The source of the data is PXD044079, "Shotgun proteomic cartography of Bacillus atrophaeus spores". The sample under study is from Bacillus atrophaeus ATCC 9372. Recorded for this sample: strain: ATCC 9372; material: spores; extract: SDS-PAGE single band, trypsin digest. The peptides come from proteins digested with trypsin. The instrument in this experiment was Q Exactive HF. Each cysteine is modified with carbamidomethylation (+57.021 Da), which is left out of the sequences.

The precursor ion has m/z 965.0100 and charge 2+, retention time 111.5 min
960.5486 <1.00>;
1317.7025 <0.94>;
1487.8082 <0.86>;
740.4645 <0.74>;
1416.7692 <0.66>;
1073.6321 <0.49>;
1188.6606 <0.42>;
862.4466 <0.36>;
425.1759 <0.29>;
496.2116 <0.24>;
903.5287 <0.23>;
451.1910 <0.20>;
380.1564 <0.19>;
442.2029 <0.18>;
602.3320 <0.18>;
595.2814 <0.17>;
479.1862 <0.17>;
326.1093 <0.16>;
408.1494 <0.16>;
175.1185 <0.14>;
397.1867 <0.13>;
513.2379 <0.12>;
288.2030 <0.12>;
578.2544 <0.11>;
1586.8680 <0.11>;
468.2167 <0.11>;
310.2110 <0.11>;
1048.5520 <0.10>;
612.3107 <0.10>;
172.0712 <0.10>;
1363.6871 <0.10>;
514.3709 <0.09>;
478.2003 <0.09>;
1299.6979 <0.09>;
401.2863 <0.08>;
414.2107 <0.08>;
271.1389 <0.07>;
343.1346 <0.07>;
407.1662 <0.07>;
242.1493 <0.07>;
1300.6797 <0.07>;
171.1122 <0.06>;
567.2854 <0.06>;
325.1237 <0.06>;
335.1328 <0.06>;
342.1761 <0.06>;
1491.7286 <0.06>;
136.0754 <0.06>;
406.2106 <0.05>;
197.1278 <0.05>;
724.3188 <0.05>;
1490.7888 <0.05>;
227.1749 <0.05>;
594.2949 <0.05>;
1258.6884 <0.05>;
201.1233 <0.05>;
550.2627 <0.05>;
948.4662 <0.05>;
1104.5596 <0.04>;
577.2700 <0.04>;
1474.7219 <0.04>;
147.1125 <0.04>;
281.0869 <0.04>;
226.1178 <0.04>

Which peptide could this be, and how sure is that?
GNGNVAVEDIGYPELILR
Probability correct: 0.99
Other candidates: none

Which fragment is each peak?
y1+: 175.1185
y2+: 288.2030
y3+: 401.2863
y4+: 514.3709
y6+: 740.4645
y7+: 903.5287
y8+: 960.5486
y9+: 1073.6321
y10+: 1188.6606
y11+: 1317.7025
y12+: 1416.7692
y13+: 1487.8082
y14+: 1586.8680
b2+: 172.0712
b4+: 343.1346
b5+: 442.2029
b6+: 513.2379
b7+: 612.3107
y11-H2O+: 1299.6979
y11-NH3+: 1300.6797
b4-H2O+: 325.1237
b4-NH3+: 326.1093
b5-NH3+: 425.1759
b6-NH3+: 496.2116
b7-H2O+: 594.2949
b7-NH3+: 595.2814
b8-NH3+: 724.3188
a5+: 414.2107
VA internal: 171.1122
LI internal: 227.1749
GNV internal: 271.1389
GNVA internal: 342.1761
imm. Y: 136.0754

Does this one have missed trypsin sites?
The peptide contains none.

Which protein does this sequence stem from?
Dehydrogenase (BATR1942_18190, A0ABM5M369), residues 11 to 28.

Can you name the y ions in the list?
y1, y2, y3, y4, y6, y7, y8, y9, y10, y11, y12, y13 and y14.

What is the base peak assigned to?
The peak at m/z 960.5486 comes from y8+, that is, the last 8 residues (GYPELILR), charge 1+.